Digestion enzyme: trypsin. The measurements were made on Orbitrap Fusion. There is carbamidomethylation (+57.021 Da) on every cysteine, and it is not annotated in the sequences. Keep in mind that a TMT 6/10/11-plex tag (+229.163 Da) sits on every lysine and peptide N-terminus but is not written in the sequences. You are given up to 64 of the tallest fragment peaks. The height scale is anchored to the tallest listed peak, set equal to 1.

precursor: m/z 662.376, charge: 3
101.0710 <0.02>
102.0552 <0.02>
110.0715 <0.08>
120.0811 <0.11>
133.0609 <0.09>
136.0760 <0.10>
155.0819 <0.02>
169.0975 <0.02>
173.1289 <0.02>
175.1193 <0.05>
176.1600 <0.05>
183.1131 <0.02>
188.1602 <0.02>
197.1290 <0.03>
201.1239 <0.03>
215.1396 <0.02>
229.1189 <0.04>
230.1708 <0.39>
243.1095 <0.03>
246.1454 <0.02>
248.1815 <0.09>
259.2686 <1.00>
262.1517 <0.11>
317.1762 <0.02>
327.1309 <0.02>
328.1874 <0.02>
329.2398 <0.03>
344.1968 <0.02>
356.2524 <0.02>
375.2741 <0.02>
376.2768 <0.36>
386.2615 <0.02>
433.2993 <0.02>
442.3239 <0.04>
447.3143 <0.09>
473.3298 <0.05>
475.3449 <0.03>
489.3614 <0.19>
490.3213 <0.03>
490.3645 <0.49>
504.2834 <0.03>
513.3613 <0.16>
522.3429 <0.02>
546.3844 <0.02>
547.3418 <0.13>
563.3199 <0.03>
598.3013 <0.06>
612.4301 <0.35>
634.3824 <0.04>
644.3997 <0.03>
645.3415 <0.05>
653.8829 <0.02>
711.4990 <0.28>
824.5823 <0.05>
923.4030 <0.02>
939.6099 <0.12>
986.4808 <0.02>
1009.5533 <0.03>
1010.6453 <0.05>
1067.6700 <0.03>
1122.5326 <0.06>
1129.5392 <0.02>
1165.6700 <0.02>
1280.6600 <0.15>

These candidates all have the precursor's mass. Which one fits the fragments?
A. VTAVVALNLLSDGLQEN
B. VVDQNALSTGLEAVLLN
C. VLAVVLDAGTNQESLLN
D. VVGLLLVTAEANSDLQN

Best fit: C
Matched ions (b and y): 2 for A, 3 for B, 11 for C and 4 for D.

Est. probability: 0.99
Ion assignments: 133.06 = y1 | 246.15 = y2 | 329.24 = b1 | 442.32 = b2 | 513.36 = b3 | 612.43 = b4 | 711.50 = b5 | 824.58 = b6 | 939.61 = b7 | 1010.65 = b8 | 1067.67 = b9 | 229.12 = y2-NH3 | 328.19 = int VLD | 101.07 = immonium Q | 102.06 = immonium E | 230.17 = intact tag